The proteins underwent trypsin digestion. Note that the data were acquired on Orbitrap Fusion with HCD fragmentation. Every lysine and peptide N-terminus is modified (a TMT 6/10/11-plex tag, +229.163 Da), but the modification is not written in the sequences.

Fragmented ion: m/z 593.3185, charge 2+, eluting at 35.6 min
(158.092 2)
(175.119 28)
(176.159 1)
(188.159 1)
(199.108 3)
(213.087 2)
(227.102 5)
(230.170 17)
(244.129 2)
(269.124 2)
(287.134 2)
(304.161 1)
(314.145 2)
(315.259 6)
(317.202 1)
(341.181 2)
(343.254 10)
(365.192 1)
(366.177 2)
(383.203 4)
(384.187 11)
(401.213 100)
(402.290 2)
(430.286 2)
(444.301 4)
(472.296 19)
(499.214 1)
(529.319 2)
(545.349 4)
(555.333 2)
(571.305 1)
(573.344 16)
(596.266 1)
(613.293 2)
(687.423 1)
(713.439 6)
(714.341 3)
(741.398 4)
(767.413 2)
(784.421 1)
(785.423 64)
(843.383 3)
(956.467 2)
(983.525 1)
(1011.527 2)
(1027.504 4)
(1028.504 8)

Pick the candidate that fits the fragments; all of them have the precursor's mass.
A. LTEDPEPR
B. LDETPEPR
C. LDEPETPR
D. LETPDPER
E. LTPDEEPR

Final answer: D, LETPDPER. The matched b and y ions number 9 for A, 6 for B, 4 for C, 11 for D and 7 for E.

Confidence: 0.99
Labelled peaks:
mz,ion
401.213,y3+
785.423,b5+
175.119,y1+
472.296,b2+
230.170,cleaved tag
573.344,b3+
384.187,y3-NH3+
343.254,b1+
315.259,a1+
227.102,internal PE
545.349,a3+
383.203,y3-H2O+
444.301,a2+
714.341,y6+
199.108,internal TP
843.383,y7+
158.092,y1-NH3+
287.134,y2-NH3+
213.087,internal PD
613.293,y5+
767.413,b5-H2O+
555.333,b3-H2O+
1011.527,b7+
983.525,a7+
596.266,y5-NH3+
304.161,y2+
499.214,y4-NH3+